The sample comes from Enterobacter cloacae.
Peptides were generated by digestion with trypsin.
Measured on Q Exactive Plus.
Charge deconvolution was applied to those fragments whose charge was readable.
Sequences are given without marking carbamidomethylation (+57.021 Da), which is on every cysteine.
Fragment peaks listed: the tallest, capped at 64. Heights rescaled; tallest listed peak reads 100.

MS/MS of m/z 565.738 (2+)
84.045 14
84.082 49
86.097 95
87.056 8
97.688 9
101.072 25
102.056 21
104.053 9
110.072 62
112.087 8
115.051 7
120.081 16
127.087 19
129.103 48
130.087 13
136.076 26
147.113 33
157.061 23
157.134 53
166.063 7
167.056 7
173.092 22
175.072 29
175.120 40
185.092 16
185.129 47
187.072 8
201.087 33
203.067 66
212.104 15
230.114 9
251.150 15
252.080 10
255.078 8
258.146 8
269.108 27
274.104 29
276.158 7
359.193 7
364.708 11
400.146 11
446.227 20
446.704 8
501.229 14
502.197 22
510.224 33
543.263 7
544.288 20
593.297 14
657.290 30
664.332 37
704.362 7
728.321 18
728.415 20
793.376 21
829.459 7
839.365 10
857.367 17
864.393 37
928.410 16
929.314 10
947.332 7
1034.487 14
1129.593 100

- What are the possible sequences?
  1. SDAEAFSM(+15.99)EK (prob. 0.99)

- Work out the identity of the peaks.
  147.113 [y1+]; 276.158 [y2+]; 510.224 [y4+]; 657.290 [y5+]; 857.367 [y7+]; 928.410 [y8+]; 203.067 [b2+]; 274.104 [b3+]; 129.103 [y1-H2O+]; 130.087 [y1-NH3+]; 258.146 [y2-H2O+]; 359.193 [y3-CH4SO+]; 446.227 [y4-CH4SO+]; 593.297 [y5-CH4SO+]; 664.332 [y6-CH4SO+]; 793.376 [y7-CH4SO+]; 839.365 [y7-H2O+]; 175.072 [a2+]; 84.045 [Imm-E-H2O]; 84.082 [Imm-K-NH3]; 102.056 [Imm-E]; 104.053 [Imm-M]; 120.081 [Imm-F]

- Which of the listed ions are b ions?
  b2 and b3.

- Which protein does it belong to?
  Magnesium and cobalt efflux protein CorC (corC, A0A144PAP2), residues 143 to 152 (shared; other genes: 4).